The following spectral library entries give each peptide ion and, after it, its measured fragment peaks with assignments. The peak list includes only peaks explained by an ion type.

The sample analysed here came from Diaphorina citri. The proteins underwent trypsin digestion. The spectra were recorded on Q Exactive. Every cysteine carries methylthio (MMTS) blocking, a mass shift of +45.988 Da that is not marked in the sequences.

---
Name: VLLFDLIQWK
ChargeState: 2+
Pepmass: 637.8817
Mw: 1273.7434
mz: [88.04, 101.07, 120.08, 129.10, 130.09, 147.11, 159.09, 185.16, 199.18, 201.12, 213.16, 227.17, 229.12, 233.16, 242.15, 261.16, 263.10, 326.24, 333.19, 342.20, 376.19, 443.24, 444.22, 489.27, 802.44, 803.45, 949.52, 1062.60]
relInt: [5, 8, 100, 48, 13, 27, 7, 97, 15, 9, 90, 8, 5, 19, 10, 6, 6, 9, 19, 6, 22, 8, 15, 11, 17, 17, 18, 11]
ann: ["Imm-D", "Imm-Q", "Imm-F", "y1-H2O", "y1-NH3", "y1", "Imm-W", "a2", "int(LL-CO)", "int(DL-CO)", "b2", "int(LL)", "int(DL)", "int(LF-CO)", "int(IQ)", "int(LF)", "int(FD)", "b3", "y2", "int(DLI)", "int(LFD)", "y3-H2O", "y3-NH3", "int(LLFD)", "y6", "y6 M+1", "y7", "y8"]
Estimated confidence: 0.99

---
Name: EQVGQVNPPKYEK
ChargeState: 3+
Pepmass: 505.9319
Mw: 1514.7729
mz: [129.10, 130.09, 136.08, 147.11, 240.10, 241.08, 258.11, 258.14, 285.16, 311.17, 323.21, 339.17, 381.21, 396.19, 429.72, 439.22, 580.31, 615.31, 664.37, 743.40, 761.42, 858.44, 875.46, 974.53]
relInt: [36, 15, 10, 23, 100, 8, 27, 6, 45, 11, 16, 13, 14, 10, 7, 10, 6, 9, 15, 6, 61, 7, 16, 6]
ann: ["y1-H2O", "y1-NH3", "Imm-Y", "y1", "b2-H2O", "b2-NH3", "b2", "y2-H2O", "int(QVG)", "int(VNP)", "int(PPK)", "b3-H2O", "y6++", "b4-H2O", "y7-NH3++", "y3", "y10++", "int(PPKYE)", "y5", "y6-H2O", "y6", "y7-NH3", "y7", "y8"]
Estimated confidence: 0.99

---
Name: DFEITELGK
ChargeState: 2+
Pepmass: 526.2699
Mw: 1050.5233
mz: [84.08, 86.10, 88.04, 102.06, 120.08, 129.10, 130.09, 147.11, 197.13, 204.13, 215.14, 231.10, 235.11, 263.10, 317.22, 547.31]
relInt: [9, 34, 9, 6, 44, 11, 5, 10, 6, 19, 6, 7, 100, 13, 9, 8]
ann: ["Imm-K-NH3", "Imm-L/I", "a1", "Imm-E", "Imm-F", "y1-H2O", "y1-NH3", "y1", "int(IT-H2O)", "y2", "int(IT)", "int(TE)", "a2", "b2", "y3", "y5"]
Estimated confidence: 0.99

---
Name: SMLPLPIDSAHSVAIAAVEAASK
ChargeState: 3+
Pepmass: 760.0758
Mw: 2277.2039
mz: [183.15, 191.08, 211.14, 216.13, 219.08, 234.14, 300.15, 305.18, 326.17, 332.17, 376.22, 484.24, 505.26, 604.33, 621.30, 675.37, 746.41, 763.89, 859.49, 859.96, 860.46, 868.96, 925.50, 930.53, 965.52, 974.03, 1030.57, 1116.62, 1253.69, 1324.71]
relInt: [39, 59, 27, 3, 66, 11, 5, 7, 6, 11, 11, 6, 9, 5, 9, 9, 13, 7, 6, 7, 9, 100, 9, 12, 5, 47, 7, 10, 13, 4]
ann: ["int(LP-CO)", "a2", "int(LP)", "y2-H2O", "b2", "y2", "int(AVE)", "y3", "int(PID)", "b3", "y4", "int(PIDSA)", "y5", "y6", "int(PIDSAH)", "y7", "y8", "y16++", "y9", "y18-H2O++", "y18-H2O++ M+1", "y18++", "y19++", "y10", "y20-NH3++", "y20++", "y21++", "y12", "y13", "y14"]
Estimated confidence: 0.99